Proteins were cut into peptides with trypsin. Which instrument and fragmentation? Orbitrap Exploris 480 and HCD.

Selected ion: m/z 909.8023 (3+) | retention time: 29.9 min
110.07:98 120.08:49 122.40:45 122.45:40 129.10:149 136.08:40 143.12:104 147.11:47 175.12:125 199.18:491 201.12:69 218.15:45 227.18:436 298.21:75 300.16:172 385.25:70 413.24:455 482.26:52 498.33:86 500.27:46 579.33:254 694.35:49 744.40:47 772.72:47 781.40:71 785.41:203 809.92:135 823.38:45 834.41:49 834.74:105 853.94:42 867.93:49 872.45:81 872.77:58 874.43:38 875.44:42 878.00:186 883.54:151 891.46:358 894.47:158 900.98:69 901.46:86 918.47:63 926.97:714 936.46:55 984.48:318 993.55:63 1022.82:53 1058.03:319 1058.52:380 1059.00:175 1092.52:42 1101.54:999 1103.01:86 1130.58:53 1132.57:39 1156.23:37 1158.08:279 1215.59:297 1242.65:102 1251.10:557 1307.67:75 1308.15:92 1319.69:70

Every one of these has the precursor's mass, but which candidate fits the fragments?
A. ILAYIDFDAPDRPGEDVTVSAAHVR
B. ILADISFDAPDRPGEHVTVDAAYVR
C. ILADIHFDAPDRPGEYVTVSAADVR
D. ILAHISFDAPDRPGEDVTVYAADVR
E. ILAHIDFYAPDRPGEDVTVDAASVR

The answer is B. Matched b and y fragment ions: 6 for A, 19 for B, 9 for C, 10 for D and 6 for E.

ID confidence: 0.99
Fragment matches:
imm H 110.07
imm F 120.08
imm Y 136.08
y1 175.12
a2 199.18
internal IS 201.12
b2 227.18
b3 298.21
internal LAD 300.16
b4 413.24
y5 579.33
y6 694.35
y14++ 785.41
y15-NH3++ 834.41
b16++ 867.93
y16++ 891.46
y8 894.47
y17-NH3++ 918.47
y17++ 926.97
y18++ 984.48
y9 993.55
y19++ 1058.03
y20-H2O++ 1092.52
y20++ 1101.54
y21++ 1158.08
y22++ 1215.59
y23++ 1251.10
y24++ 1307.67